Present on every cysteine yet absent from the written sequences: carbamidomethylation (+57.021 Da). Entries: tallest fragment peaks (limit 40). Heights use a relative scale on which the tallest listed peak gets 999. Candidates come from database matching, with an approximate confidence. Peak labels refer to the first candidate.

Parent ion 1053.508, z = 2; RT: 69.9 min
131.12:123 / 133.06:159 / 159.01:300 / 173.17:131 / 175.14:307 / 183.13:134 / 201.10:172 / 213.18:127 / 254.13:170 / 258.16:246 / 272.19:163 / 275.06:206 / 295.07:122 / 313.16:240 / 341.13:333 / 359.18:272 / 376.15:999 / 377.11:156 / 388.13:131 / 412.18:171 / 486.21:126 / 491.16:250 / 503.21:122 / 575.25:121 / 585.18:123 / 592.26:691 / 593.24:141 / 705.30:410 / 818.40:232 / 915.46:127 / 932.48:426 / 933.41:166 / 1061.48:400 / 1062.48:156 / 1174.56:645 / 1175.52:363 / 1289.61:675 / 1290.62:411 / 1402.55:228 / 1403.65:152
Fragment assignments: 131.12 [a2], 159.01 [b2], 175.14 [y1], 258.16 [b3], 272.19 [y2-17], 341.13 [b4-18], 359.18 [b4], 376.15 [y3], 377.11 [y3 M+1], 412.18 [b5-18], 491.16 [y4], 575.25 [y5-17], 592.26 [y5], 593.24 [y5 M+1], 705.30 [y6], 818.40 [y7], 915.46 [y8-17], 932.48 [y8], 933.41 [y8 M+1], 1061.48 [y9], 1062.48 [y9 M+1], 1174.56 [y10], 1175.52 [y10 M+1], 1289.61 [y11], 1290.62 [y11 M+1], 1402.55 [y12], 1403.65 [y12 M+1]
Call: SAVTACNLDLENLITDSNR 99%
PTMs: only the fixed ones | Intensity explained: 82% | Species: Homo sapiens | Specificity: one end was not made by the enzyme

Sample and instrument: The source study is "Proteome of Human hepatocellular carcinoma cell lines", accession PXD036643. Material from Homo sapiens was analysed. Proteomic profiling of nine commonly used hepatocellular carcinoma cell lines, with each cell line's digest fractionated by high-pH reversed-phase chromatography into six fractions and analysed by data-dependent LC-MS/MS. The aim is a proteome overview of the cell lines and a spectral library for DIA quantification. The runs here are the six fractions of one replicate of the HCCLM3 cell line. Sample conditions: run type: fraction series; strain: HCCLM3; material: cultured cells; health: hepatocellular carcinoma; medium: DMEM with 10% fetal bovine serum; extract: whole-cell lysate tryptic peptides, high-pH reversed-phase fractionated; fraction: 4. Digestion protease: trypsin. Instrument: Q Exactive HF (fragmentation by HCD). Fragment tolerance: 0.5 m/z.